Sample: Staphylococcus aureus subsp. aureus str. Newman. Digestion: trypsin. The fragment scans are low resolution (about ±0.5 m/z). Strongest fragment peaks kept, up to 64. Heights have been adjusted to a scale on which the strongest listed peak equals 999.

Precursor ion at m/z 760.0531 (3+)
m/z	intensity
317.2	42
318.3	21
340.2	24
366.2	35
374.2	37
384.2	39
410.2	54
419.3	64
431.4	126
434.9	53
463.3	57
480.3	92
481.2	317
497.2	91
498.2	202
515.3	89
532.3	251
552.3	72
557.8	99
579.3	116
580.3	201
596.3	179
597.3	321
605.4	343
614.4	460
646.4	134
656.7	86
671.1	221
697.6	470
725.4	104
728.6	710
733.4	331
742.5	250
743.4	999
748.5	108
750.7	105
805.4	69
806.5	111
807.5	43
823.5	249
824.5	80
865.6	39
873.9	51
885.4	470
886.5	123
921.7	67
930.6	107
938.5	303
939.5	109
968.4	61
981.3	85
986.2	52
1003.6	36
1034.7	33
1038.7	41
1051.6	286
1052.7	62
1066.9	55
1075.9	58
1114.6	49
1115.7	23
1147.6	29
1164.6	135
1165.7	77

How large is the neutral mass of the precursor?
It comes to 2277.137 Da, via (m/z − 1.00728) × 3.

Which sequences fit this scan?
1. VFHRDDDTKLIDQYLTNGK | 0.99

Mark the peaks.
m/z 384.2: b3
m/z 419.3: y4
m/z 515.3: y5-NH3
m/z 532.3: y5
m/z 557.8: b9^2
m/z 605.4: b10-H2O^2
m/z 614.4: b10^2
m/z 671.1: b11^2
m/z 697.6: y12^2
m/z 728.6: b12^2
m/z 805.4: y7-H2O
m/z 806.5: y7-NH3
m/z 807.5: y7-NH3+i
m/z 823.5: y7
m/z 824.5: y7+i
m/z 873.9: b14^2
m/z 885.4: b7
m/z 886.5: b7+i
m/z 930.6: b15^2
m/z 938.5: y8
m/z 939.5: y8+i
m/z 968.4: b8-H2O
m/z 981.3: b16^2
m/z 1051.6: y9
m/z 1052.7: y9+i
m/z 1114.6: b9
m/z 1115.7: b9+i
m/z 1147.6: y10-NH3
m/z 1164.6: y10
m/z 1165.7: y10+i

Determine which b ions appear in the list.
b3, b7, b9, b10, b11, b12, b14, b15 and b16.

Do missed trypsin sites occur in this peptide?
2 altogether: after R4 and K9.

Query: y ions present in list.
y4, y5, y7, y8, y9, y10 and y12.

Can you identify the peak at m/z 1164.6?
For m/z 1164.6, the assignment is y10: the last 10 residues (LIDQYLTNGK), charge 1+.